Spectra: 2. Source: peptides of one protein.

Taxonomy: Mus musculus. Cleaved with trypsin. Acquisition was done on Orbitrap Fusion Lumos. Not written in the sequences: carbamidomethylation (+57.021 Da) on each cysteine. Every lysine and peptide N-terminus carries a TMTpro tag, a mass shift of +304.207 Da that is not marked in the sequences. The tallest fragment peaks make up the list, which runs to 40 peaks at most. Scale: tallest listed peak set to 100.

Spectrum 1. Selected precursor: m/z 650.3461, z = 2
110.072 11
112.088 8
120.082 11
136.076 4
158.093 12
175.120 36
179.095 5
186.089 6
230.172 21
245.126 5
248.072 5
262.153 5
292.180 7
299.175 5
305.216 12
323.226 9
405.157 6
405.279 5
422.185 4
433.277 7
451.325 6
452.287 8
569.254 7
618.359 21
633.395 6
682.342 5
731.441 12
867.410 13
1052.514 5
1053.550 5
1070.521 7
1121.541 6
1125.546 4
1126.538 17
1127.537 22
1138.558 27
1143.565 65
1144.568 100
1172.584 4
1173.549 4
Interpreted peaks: {"112.088": "Imm-R-NH3", "120.082": "Imm-F", "158.093": "y1-NH3", "175.120": "y1", "245.126": "y2-NH3", "262.153": "y2", "299.175": "internal-GQI", "305.216": "intact tag", "405.157": "y3-NH3", "405.279": "a1", "422.185": "y3", "433.277": "b1", "569.254": "y4", "618.359": "b3", "682.342": "y5", "731.441": "b4", "867.410": "y7"}
Best candidate: QGQIFCSR (99%)

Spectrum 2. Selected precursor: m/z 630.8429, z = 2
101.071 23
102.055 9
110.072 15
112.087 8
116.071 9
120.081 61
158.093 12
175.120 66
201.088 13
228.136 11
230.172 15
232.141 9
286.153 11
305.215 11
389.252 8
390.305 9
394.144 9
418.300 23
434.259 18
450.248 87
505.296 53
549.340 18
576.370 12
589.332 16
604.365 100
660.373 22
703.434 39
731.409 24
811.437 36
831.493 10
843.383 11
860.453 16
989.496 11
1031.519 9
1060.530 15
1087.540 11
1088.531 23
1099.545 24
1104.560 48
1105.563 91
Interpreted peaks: {"101.071": "Imm-Q", "112.087": "Imm-R-NH3", "120.081": "Imm-F", "158.093": "y1-NH3", "175.120": "y1", "286.153": "y2-NH3", "305.215": "intact tag", "390.305": "a1", "394.144": "internal-MFD", "418.300": "b1", "450.248": "y3", "549.340": "b2", "811.437": "b4", "843.383": "y6"}
Best candidate: LMFDFQR (95%)
Apparently also in the isolation window: EAVVQAEEAAAEITR (3+, m/z 631.01): y3 389.252, b2 505.296, y5 589.332, b3 604.365, y6 660.373, b4 703.434, y7 731.409, b5 831.493, y8 860.453, y9 989.496, y10 1060.530

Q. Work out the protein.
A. Prickle-like protein 2 (Prickle2, Q80Y24).

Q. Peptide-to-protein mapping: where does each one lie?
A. LMFDFQR (16-22), QGQIFCSR (301-308).

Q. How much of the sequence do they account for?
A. 2% (15 of 845 residues).